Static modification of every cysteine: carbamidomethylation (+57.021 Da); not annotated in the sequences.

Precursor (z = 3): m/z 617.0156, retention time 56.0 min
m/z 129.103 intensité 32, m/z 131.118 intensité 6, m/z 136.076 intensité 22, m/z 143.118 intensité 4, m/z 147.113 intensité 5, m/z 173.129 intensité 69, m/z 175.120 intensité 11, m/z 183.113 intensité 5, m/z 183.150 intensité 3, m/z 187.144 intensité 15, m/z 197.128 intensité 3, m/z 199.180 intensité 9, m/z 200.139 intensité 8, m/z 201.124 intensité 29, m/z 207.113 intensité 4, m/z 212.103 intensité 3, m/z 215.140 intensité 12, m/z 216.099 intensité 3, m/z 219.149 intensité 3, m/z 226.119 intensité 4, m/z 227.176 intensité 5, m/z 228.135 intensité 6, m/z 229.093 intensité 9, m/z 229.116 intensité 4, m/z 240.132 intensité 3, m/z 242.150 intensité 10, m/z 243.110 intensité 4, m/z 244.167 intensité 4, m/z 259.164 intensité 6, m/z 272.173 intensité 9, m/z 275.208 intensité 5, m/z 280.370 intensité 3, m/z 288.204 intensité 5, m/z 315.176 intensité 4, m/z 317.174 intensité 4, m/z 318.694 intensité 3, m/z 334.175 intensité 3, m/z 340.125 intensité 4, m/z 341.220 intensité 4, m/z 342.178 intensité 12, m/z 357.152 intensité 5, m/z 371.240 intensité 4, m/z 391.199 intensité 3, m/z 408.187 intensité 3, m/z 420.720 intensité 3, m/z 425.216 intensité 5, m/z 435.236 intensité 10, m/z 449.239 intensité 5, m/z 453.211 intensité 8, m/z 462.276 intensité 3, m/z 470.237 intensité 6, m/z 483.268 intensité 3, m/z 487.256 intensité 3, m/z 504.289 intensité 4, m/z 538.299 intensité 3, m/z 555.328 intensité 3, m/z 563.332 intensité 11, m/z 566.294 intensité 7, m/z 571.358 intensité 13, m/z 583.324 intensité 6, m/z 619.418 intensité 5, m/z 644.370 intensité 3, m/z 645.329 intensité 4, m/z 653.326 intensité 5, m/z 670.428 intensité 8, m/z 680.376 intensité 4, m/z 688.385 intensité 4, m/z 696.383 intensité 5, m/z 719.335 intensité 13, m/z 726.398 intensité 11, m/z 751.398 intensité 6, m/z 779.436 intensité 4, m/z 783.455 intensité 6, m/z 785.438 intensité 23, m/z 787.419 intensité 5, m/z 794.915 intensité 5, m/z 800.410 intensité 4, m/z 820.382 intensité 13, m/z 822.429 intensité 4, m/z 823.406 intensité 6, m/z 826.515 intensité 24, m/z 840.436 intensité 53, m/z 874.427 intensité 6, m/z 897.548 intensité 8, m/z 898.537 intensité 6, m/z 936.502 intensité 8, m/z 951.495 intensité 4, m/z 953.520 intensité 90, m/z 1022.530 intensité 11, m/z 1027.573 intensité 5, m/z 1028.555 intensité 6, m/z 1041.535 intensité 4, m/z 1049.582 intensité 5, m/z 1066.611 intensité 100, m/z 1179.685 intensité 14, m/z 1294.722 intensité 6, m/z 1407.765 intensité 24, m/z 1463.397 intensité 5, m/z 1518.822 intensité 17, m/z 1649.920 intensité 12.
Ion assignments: 175.120 y1 +R; 272.173 y2 +P; 435.236 y3 +Y; 563.332 y4 +K; 726.398 y5 +Y; 840.436 y6 +N; 420.720 y6 2+; 953.520 y7 +I; 1066.611 y8 +I; 1179.685 y9 +I; 1407.765 y11 +NN; 201.124 b2 +SI; 823.406 y6-NH3; 936.502 y7-NH3; 1049.582 y8-NH3; 1518.822 y12-NH3; 183.113 b2-H2O; 538.299 b5-H2O; 653.326 b6-NH3; 173.129 a2; 199.180 int IL-CO; 200.139 int NI-CO; 227.176 int IL; 228.135 int NI; 229.093 int NN; 242.150 int LQ; 243.110 int QN; 341.220 int NII; 342.178 int NNI; 357.152 int QNN; 391.199 int INY; 470.237 int LQNN; 136.076 imm. Y
ID: SILQNNIIINYKYPR
Posterior probability: 99%
Modifications: none | Chemical formula: C85H137N23O23 | Monoisotopic mass: 1848.0258 Da | Error: -0.4 ppm | Matched intensity: 58% | Bond coverage: 11 of 14 | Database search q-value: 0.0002 | Protein match: Exosome non-catalytic core subunit (CAALFM_C206660WA, A0A1D8PHQ0) | Observed mass: 1848.025 Da | Residues whose order the peaks leave open: S1-I2, L3-Q4
Probable second peptide in the scan: GIYAGVVPVSLR (2+, m/z 615.86): 288.204 y2; 334.175 b3; 571.358 y5; 670.428 y6; 826.515 y8; 897.548 y9

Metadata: Sample: Candida albicans. Sample details: strain: T0; genotype: wild type; material: cells; medium: YPD; time: exponential phase (OD 1.0-1.5). Digestion was done with trypsin. What were the spectra measured on? Q Exactive.